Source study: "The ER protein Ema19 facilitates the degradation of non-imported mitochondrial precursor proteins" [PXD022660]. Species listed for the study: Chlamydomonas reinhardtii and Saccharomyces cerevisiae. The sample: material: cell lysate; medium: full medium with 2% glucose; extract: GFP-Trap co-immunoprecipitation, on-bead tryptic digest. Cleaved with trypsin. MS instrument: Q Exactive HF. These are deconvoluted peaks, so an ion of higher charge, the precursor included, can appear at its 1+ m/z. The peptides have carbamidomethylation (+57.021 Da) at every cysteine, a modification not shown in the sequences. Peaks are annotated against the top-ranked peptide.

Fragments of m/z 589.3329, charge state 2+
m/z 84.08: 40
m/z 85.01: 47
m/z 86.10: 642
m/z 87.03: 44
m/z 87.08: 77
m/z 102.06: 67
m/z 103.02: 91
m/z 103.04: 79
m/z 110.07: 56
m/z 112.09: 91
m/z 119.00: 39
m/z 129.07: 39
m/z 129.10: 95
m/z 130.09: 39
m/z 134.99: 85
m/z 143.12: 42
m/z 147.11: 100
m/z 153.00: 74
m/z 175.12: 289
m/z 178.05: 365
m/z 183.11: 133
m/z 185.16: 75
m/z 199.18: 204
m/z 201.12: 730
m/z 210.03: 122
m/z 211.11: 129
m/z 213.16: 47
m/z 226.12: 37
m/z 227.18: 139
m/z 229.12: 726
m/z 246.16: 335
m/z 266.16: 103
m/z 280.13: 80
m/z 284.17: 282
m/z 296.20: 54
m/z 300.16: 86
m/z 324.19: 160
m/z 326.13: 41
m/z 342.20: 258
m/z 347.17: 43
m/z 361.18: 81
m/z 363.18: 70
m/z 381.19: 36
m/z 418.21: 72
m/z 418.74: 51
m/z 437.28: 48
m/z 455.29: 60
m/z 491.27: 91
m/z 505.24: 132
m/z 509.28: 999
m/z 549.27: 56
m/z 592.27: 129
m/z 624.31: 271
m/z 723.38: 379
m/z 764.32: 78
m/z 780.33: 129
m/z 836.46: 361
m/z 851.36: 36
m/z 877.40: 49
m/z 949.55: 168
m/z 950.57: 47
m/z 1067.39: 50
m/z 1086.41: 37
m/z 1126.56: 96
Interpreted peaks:
84.08 → imm K-NH3
86.10 → imm L/I
102.06 → a1
110.07 → imm H
129.10 → y1-H2O
130.09 → y1-NH3
147.11 → y1
185.16 → internal-VI-CO
199.18 → internal-IL-CO
201.12 → a2
211.11 → b2-H2O
213.16 → internal-VI
226.12 → internal-PQ
227.18 → internal-IL
229.12 → b2
266.16 → y2-H2O
284.17 → y2
324.19 → b3-H2O
342.20 → b3
363.18 → internal-PQH
418.74 → y7^2
437.28 → b4-H2O
455.29 → b4
491.27 → y4-H2O
509.28 → y4
624.31 → y5
723.38 → y6
836.46 → y7
949.55 → y8
Proposed sequence: EVILVDPQHK 0.99
Molecular formula: C53H88N14O16
Calculated mass: 1176.6503 Da
Precursor error: +0.8 ppm
Cleavages seen: 7 of 9
Measured neutral mass: 1176.651 Da
Peptide ends: one end was not made by the enzyme